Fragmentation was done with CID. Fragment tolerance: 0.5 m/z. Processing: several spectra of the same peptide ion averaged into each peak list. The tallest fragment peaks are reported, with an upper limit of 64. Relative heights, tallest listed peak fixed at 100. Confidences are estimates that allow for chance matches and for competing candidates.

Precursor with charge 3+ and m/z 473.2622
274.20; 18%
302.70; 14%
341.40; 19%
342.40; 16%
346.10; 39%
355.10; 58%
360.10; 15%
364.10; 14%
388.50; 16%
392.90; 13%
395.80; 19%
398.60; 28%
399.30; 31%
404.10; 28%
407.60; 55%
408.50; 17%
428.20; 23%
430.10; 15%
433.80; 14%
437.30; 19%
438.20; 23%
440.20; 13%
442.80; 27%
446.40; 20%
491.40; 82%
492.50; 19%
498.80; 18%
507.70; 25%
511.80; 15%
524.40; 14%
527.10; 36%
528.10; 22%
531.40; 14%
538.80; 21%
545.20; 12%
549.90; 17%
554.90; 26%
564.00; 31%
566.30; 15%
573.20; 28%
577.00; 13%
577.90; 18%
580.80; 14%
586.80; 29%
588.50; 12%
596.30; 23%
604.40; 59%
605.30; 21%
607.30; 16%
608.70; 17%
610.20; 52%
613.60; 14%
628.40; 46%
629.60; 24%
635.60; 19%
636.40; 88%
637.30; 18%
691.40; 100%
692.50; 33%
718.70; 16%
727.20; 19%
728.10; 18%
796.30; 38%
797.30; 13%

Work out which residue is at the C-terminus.
K, that is, lysine.

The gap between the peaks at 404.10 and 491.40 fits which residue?
Gap 87.30: serine (S), residue mass 87.03.

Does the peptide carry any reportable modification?
Yes, report carbamidomethylation on C1.

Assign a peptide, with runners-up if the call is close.
1) C[Carbamidomethyl]LPGVTVSISSAVK: confident

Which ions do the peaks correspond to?
274.20 b2 | 346.10 y7^2 | 395.80 y8^2 | 404.10 y4 | 407.60 b8^2 | 428.20 b4 | 446.40 y9^2 | 491.40 y5 | 492.50 y5 M+1 | 524.40 y11^2 | 527.10 b5 | 586.80 b12^2 | 604.40 y6 | 605.30 y6 M+1 | 628.40 b6 | 636.40 b13^2 | 691.40 y7 | 692.50 y7 M+1

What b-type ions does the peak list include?
b2, b4, b5, b6, b8, b12 and b13.

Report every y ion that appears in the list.
y4, y5, y6, y7, y8, y9 and y11.

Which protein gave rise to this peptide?
Large ribosomal subunit protein uL6A (rpl901, Q10232), residues 126 to 139; number of other genes with the same peptide: 1.

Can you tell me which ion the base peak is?
Identity of m/z 691.40: y7 - the last 7 residues (SISSAVK), charge 1+.